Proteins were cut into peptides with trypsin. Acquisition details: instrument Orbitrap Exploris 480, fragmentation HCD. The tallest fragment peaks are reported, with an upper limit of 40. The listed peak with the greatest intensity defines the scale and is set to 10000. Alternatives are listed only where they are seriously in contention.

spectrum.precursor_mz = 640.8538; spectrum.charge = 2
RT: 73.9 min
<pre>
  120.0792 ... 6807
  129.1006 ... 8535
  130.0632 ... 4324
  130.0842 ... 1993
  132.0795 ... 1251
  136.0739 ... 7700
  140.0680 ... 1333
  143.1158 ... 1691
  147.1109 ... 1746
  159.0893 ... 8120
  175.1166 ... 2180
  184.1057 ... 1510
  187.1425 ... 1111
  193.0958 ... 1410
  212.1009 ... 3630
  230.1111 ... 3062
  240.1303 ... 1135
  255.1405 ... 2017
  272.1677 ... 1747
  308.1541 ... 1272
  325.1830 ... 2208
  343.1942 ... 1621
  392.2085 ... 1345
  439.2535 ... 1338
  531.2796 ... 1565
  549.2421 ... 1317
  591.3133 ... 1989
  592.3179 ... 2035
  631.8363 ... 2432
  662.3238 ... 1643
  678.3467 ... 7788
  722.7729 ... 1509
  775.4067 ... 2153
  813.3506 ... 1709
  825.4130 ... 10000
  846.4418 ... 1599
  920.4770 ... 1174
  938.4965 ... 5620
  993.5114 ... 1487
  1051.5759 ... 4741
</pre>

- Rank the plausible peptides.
    QTLLFSATFPR	99%

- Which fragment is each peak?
  * 120.0792 = F immonium
* 175.1166 = y1+
* 212.1009 = b2-H2O+
* 230.1111 = b2+
* 255.1405 = y2-NH3+
* 272.1677 = y2+
* 325.1830 = b3-H2O+
* 343.1942 = b3+
* 439.2535 = b4-NH3+
* 591.3133 = y5+
* 631.8363 = precursor-H2O++
* 678.3467 = y6+
* 825.4130 = y7+
* 920.4770 = y8-H2O+
* 938.4965 = y8+
* 1051.5759 = y9+

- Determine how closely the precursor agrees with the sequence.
  The mass error is +0.4 ppm, as the calculated m/z is 640.8535.